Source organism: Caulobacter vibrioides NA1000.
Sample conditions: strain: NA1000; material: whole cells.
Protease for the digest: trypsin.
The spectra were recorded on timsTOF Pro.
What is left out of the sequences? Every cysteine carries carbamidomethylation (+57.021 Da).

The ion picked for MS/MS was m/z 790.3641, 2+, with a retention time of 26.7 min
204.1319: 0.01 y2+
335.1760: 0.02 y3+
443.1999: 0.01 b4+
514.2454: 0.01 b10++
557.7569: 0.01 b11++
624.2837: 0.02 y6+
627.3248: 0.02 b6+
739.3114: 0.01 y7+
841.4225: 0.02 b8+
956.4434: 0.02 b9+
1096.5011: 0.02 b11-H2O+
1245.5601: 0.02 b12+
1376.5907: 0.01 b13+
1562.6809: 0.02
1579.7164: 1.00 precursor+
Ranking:
#1 NRGDIAVDDASMMKG (confidence 99%)
Mods: none | Calculated monoisotopic mass: 1578.7130 Da | Precursor error: +0.4 ppm | Backbone bonds with an ion: 8 of 14 | Measured neutral mass: 1578.714 Da